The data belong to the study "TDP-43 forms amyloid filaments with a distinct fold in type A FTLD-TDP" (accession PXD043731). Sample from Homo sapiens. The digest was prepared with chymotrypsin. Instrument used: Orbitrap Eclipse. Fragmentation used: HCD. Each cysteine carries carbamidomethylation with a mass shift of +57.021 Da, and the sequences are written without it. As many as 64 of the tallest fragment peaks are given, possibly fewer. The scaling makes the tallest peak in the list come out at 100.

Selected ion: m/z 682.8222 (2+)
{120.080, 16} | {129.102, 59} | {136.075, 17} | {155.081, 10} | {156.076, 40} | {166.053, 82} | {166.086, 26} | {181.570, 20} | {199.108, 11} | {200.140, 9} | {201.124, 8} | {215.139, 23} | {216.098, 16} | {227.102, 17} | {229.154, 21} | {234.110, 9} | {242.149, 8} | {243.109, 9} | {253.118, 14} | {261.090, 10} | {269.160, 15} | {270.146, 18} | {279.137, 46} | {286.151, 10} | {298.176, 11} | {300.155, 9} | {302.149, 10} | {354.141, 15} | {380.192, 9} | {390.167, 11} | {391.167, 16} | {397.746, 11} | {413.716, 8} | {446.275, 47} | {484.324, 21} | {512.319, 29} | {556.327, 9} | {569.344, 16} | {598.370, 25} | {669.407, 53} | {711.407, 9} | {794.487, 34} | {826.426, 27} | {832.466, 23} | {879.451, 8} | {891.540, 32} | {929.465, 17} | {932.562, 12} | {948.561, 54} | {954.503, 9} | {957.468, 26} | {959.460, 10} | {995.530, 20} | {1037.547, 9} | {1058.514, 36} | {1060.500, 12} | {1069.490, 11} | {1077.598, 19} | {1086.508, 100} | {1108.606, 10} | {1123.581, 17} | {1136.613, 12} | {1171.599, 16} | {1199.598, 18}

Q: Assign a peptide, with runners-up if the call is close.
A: ERLLGPCMEIM(ox)
Match probability: 98%

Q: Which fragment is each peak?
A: y1 166.053; y2-CH4SO 215.139; y2 279.137; b2 286.151; y3-H2O 390.167; b7^2+ 413.716; a4 484.324; b4 512.319; b5 569.344; b7 826.426; a8 929.465; b8 957.468; a9 1058.514; b9-NH3 1069.490; b9 1086.508; a10 1171.599; b10 1199.598

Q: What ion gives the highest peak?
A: That's b9 at m/z 1086.508, in other words the first 9 residues (ERLLGPCME), charge 1+.

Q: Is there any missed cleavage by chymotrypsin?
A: 2 skipped, after L3 and L4.

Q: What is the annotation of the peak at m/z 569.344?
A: m/z 569.344 = b5; the first 5 residues (ERLLG), charge 1+.

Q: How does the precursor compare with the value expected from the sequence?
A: We calculate m/z 682.8222, so the error is 0.0 ppm.